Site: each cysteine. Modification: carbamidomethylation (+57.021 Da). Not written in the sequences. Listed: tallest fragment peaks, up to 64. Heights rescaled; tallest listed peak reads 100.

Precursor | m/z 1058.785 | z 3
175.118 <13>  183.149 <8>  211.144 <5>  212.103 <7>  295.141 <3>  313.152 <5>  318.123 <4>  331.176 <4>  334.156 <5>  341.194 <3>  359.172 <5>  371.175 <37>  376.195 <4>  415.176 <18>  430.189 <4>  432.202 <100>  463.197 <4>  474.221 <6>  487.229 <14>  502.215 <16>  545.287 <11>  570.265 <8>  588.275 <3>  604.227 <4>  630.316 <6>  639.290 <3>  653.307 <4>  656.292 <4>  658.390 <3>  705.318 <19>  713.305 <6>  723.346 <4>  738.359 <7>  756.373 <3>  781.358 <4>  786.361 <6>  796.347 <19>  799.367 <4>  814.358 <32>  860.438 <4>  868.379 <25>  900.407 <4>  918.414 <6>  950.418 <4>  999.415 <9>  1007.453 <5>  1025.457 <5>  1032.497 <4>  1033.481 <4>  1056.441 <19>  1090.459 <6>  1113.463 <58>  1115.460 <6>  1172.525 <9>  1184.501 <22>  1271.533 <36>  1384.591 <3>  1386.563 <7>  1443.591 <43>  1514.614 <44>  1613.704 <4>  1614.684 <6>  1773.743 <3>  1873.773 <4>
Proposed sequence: PICMPGGTPGGFQTCVAGDSAGGMYCIPCR
Confidence: 0.99
Modified residues: only the fixed ones
Chemical formula: C131H204N38O42S6
Share of listed intensity explained: 84%
Cleavages seen: 22 of 29
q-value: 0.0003
Protein match: Uncharacterized protein (g.10004, A0A1B6F503)
Order not shown by the fragments: P1-I2, P5-G6, P9-G11, Q13-C15, P28-C29
Assignments: 175.12 y1; 183.15 a2; 211.14 b2; 212.10 PGG internal; 313.15 PGGT internal; 318.12 y2-NH3; 359.17 PGGF internal; 371.18 b3; 415.18 y3-NH3; 432.20 y3; 474.22 a4; 487.23 PGGFQ internal; 502.22 b4; 545.29 y4; 588.28 PGGFQT internal; 656.29 b6; 705.32 y5; 713.31 b7; 786.36 a8; 796.35 b8-H2O; 814.36 b8; 868.38 y6; 950.42 b10-H2O; 999.42 y7; 1007.45 b11-H2O; 1025.46 b11; 1056.44 y8; 1113.46 y9; 1172.53 b12; 1184.50 y10; 1271.53 y11; 1384.59 b14-NH3; 1386.56 y12; 1443.59 y13; 1514.61 y14; 1613.70 y15

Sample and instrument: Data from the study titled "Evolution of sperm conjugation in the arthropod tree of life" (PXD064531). Sample details: organism: Cuerna striata; material: spermatostyles (pooled from several males); extract: SDS-PAGE gel slice, in-gel tryptic digest; fraction: gel slice 4. Cleavage enzyme: trypsin. The instrument was Orbitrap Fusion Lumos.